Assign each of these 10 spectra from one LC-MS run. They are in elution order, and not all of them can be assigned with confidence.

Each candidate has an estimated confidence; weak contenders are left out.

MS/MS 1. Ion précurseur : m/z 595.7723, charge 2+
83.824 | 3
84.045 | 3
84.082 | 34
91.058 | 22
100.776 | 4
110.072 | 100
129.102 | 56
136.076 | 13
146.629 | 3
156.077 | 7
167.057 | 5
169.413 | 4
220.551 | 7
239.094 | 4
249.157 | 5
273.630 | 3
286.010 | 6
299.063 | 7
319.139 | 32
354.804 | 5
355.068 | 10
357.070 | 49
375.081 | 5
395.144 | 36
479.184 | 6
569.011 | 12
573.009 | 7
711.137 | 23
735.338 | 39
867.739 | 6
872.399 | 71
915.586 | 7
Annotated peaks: -
Candidate: unknown
Observed mass: 1189.530 Da

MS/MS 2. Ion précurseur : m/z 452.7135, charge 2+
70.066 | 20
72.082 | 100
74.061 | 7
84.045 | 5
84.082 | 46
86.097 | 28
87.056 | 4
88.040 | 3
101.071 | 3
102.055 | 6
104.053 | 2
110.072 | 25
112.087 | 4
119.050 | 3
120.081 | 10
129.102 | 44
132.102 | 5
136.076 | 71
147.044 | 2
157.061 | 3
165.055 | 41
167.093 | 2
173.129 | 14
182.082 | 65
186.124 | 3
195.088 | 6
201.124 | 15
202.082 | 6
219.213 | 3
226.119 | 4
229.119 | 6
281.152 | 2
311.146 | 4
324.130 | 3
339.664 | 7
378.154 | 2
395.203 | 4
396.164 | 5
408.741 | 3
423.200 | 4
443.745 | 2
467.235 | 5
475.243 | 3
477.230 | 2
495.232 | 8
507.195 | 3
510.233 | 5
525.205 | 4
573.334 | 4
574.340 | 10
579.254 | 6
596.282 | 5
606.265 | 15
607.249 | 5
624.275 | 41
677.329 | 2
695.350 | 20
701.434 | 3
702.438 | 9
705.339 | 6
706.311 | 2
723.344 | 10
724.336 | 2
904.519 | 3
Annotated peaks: {"182.082": "y1+ +Y", "281.152": "y2+ +V", "229.119": "b2+ +VE", "423.200": "b4+ +GH", "510.233": "b5+ +S", "624.275": "b6+ +N", "723.344": "b7+ +V", "606.265": "b6-H2O+", "607.249": "b6-NH3+", "705.339": "b7-H2O+", "706.311": "b7-NH3+", "201.124": "a2+", "395.203": "a4+", "596.282": "a6+", "695.350": "a7+", "167.093": "int(GH-CO)", "195.088": "int(GH)", "202.082": "int(SN)", "324.130": "int(EGH)", "396.164": "int(GHSN)", "72.082": "Imm-V", "84.045": "Imm-E-H2O", "87.056": "Imm-N", "102.055": "Imm-E", "110.072": "Imm-H", "136.076": "Imm-Y"}
Candidate: VEGHSNVY
Est. probability: 0.90
Calculated monoisotopic mass: 903.4086 Da; Explained intensity: 57%; Organism: Homo sapiens; Observed mass: 903.412 Da

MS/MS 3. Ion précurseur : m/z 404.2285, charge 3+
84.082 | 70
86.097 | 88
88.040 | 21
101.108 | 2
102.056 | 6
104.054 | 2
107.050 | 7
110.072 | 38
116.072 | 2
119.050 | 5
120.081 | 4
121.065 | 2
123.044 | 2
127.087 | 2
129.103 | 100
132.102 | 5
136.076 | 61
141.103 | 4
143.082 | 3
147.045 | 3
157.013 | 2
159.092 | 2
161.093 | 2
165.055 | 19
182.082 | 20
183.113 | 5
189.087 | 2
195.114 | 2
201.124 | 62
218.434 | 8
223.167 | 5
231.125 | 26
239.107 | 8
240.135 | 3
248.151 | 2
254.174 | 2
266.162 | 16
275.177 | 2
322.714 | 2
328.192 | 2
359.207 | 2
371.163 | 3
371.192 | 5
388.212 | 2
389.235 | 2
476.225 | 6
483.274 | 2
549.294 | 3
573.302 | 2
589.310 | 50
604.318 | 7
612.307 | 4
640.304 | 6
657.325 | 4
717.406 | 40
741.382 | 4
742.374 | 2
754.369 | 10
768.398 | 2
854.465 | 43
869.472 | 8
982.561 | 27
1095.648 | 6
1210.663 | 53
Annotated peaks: {"132.102": "y1+ +L", "589.310": "y4+ +WRD", "717.406": "y5+ +K", "359.207": "y5++", "854.465": "y6+ +H", "982.561": "y7+ +K", "328.192": "y7+++", "1095.648": "y8+ +L", "483.274": "y7-NH3++", "88.040": "a1+", "201.124": "a2+", "266.162": "int(KH)", "84.082": "Imm-K-NH3", "86.097": "Imm-L/I", "101.108": "Imm-K", "110.072": "Imm-H", "159.092": "Imm-W"}
Candidate: DLKHKWRDL
Est. probability: 0.98
Calculated monoisotopic mass: 1209.6618 Da; Explained intensity: 52%; Organism: Homo sapiens; Observed mass: 1209.664 Da

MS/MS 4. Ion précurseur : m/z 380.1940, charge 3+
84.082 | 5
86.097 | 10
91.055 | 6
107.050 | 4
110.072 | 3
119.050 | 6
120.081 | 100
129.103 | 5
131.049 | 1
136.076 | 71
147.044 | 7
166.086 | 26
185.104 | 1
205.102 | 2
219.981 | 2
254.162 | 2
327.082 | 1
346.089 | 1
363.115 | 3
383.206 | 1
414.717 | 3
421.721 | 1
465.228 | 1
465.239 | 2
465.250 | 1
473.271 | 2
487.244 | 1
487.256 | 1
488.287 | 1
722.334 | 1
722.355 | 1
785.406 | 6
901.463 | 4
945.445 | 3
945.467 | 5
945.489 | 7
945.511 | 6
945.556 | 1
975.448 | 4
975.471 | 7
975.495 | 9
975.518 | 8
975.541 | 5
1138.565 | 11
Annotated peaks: {"166.086": "y1+ +F", "722.355": "y6+", "975.495": "y8+ +PR", "785.406": "b6+", "487.244": "b8++ +TS", "1138.565": "precursor+", "254.162": "int(PR)", "120.081": "Imm-F", "136.076": "Imm-Y"}
Candidate: YPRPRDTSF
Est. probability: 0.70
Observed mass: 1137.560 Da

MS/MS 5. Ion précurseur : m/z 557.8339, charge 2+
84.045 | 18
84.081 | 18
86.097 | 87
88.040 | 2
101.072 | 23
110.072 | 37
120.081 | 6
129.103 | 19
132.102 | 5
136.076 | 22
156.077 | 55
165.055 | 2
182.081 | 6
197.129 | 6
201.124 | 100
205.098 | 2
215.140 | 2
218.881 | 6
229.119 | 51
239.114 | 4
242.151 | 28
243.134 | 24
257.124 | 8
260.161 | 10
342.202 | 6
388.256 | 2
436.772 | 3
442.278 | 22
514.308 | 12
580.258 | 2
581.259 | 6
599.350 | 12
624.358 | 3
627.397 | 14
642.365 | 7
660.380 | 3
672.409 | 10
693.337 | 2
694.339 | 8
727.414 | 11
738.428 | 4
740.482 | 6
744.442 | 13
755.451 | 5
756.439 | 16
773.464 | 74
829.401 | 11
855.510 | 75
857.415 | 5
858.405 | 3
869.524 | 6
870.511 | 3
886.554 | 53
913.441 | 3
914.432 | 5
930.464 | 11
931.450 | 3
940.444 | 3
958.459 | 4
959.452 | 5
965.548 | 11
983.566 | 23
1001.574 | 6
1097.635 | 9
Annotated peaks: {"132.102": "y1+ +L", "260.161": "y2+ +Q", "388.256": "y3+ +K", "672.409": "y5+ +RQ", "773.464": "y6+ +T", "886.554": "y7+ +I", "229.119": "b2+ +DL", "342.202": "b3+ +I", "599.350": "b5+ +TR", "727.414": "b6+ +Q", "855.510": "b7+ +K", "983.566": "b8+ +Q", "242.151": "y2-H2O+", "243.134": "y2-NH3+", "755.451": "y6-H2O+", "756.439": "y6-NH3+", "869.524": "y7-NH3+", "965.548": "b8-H2O+", "88.040": "a1+", "201.124": "a2+", "197.129": "int(IT-H2O)", "215.140": "int(IT)", "514.308": "int(TRQK)", "84.045": "Imm-Q-NH3", "84.081": "Imm-K-NH3", "86.097": "Imm-L/I", "101.072": "Imm-Q"}
Candidate: DLITRQKQL
Est. probability: 0.90
Calculated monoisotopic mass: 1113.6506 Da; Explained intensity: 68%; Observed mass: 1113.653 Da

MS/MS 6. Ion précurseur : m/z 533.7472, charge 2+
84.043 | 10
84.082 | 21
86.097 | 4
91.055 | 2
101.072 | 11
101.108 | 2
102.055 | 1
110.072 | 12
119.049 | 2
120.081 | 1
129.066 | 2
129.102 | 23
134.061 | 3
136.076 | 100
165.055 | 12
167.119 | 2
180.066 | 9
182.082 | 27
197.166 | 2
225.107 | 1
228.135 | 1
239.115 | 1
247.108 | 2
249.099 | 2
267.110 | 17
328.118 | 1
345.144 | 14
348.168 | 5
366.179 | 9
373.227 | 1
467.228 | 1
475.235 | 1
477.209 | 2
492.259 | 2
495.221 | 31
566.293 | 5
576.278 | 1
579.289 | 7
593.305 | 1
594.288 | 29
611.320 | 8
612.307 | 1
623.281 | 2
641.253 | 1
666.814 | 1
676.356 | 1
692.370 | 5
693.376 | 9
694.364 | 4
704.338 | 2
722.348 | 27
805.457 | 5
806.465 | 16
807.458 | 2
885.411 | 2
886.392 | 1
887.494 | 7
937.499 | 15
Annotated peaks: {"182.082": "y1+ +Y", "345.144": "y2+ +Y", "267.110": "b2+ +HE", "366.179": "b3+ +V", "495.221": "b4+ +E", "594.288": "b5+ +V", "722.348": "b6+ +Q", "885.411": "b7+ +Y", "249.099": "b2-H2O+", "348.168": "b3-H2O+", "477.209": "b4-H2O+", "576.278": "b5-H2O+", "704.338": "b6-H2O+", "239.115": "a2+", "467.228": "a4+", "566.293": "a5+", "228.135": "int(VQ)", "84.043": "Imm-E-H2O", "101.072": "Imm-Q", "102.055": "Imm-E", "110.072": "Imm-H", "136.076": "Imm-Y"}
Candidate: HEVEVQYY
Est. probability: 0.95
Calculated monoisotopic mass: 1065.4767 Da; Explained intensity: 63%; Observed mass: 1065.480 Da
Probably co-isolated: KMIISPGRY (2+, m/z 532.80): b3+ 373.227, y4+ 492.259, y5+ 579.289, y6+ 692.370, y7+ 805.457

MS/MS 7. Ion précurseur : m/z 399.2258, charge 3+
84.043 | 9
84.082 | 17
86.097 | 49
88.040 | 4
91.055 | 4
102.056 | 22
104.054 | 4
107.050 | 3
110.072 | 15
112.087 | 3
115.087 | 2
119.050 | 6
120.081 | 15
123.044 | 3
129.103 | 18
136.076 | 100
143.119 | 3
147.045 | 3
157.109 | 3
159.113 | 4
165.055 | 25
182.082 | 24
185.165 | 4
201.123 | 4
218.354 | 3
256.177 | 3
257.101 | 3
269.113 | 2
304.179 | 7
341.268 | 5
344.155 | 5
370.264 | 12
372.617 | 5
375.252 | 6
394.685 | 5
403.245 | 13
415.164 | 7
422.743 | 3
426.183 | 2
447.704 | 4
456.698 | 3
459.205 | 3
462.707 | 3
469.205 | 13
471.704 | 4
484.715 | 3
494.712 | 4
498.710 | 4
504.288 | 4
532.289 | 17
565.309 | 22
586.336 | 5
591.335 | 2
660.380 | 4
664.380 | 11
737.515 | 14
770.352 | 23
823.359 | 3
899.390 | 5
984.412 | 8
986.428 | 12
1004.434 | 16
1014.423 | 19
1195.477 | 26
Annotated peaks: {"182.082": "y1+ +Y", "565.309": "y5+", "664.380": "y6+ +V", "304.179": "b2+ +RF", "403.245": "b3+ +V", "532.289": "b4+ +E", "422.743": "b7++ +VGR", "375.252": "a3+", "102.056": "Imm-E", "112.087": "Imm-R-NH3", "120.081": "Imm-F", "136.076": "Imm-Y"}
Candidate: RFVEVGRVAY
Est. probability: 0.98
Calculated monoisotopic mass: 1194.6509 Da; Explained intensity: 37%; Organism: Homo sapiens; Observed mass: 1194.656 Da

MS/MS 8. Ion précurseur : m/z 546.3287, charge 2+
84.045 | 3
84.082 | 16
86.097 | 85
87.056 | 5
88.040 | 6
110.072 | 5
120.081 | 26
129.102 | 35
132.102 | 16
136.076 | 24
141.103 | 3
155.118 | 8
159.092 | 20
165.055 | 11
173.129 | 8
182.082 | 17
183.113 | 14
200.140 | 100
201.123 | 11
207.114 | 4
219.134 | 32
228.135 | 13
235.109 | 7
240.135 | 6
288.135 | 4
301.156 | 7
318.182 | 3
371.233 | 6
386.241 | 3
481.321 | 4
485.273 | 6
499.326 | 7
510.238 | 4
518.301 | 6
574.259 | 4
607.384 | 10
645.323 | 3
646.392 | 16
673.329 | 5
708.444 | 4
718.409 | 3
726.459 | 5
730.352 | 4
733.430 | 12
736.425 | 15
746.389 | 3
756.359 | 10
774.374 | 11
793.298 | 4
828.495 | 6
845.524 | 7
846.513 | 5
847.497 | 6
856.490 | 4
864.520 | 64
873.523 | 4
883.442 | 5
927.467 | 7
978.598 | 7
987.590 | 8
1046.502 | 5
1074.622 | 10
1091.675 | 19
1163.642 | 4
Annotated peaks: {"132.102": "y1+ +L", "219.134": "y2+ +S", "607.384": "y5+ +KLF", "736.425": "y6+ +E", "864.520": "y7+ +K", "228.135": "b2+ +NI", "485.273": "b4+ +KE", "726.459": "b6+ +KL", "873.523": "b7+ +F", "201.123": "y2-H2O+", "718.409": "y6-H2O+", "846.513": "y7-H2O+", "847.497": "y7-NH3+", "708.444": "b6-H2O+", "856.490": "b7-NH3+", "87.056": "a1+", "200.140": "a2+", "845.524": "a7+", "207.114": "int(FS-CO)", "235.109": "int(FS)", "371.233": "int(IKE)", "386.241": "int(KEK)", "499.326": "int(IKEK)", "518.301": "int(EKLF)", "84.045": "Imm-E-H2O", "84.082": "Imm-K-NH3", "86.097": "Imm-L/I", "120.081": "Imm-F"}
Candidate: NIKEKLFSL
Est. probability: 0.90
Calculated monoisotopic mass: 1090.6386 Da; Explained intensity: 59%; Organism: Homo sapiens; Observed mass: 1090.643 Da

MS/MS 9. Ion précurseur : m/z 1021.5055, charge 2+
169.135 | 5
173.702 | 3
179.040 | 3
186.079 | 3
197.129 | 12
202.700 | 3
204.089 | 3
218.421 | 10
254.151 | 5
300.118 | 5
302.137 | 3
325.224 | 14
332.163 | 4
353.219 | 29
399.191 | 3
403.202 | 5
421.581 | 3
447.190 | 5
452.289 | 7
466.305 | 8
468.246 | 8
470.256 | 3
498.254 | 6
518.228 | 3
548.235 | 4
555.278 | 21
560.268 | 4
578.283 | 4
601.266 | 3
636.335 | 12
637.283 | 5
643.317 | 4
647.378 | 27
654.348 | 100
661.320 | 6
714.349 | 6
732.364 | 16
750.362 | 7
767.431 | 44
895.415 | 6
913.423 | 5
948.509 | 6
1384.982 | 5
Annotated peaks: -
Candidate: no peptide assigned
Observed mass: 2040.996 Da

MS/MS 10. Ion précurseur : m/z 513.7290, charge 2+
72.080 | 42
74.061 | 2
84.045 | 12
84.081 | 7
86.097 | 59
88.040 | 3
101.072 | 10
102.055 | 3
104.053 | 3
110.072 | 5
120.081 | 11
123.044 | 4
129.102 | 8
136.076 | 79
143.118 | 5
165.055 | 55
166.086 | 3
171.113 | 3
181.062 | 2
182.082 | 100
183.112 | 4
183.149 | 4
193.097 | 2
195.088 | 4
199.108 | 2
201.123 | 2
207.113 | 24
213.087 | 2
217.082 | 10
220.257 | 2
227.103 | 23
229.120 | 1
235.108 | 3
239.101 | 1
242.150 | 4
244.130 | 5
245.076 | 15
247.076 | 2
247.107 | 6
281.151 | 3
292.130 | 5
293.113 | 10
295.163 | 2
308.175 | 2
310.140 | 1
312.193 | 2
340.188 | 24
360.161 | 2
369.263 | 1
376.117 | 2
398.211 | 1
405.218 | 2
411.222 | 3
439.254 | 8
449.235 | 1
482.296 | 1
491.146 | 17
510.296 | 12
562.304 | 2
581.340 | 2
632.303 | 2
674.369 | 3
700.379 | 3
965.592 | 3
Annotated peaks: -
Candidate: unidentified
Observed mass: 1025.443 Da

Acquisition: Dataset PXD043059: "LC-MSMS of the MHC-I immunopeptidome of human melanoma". Organism(s): Homo sapiens. Experimental condition: extract: MHC class I immunoprecipitated peptides. The peptides were measured without protease digestion. The peptides were measured on orbitrap.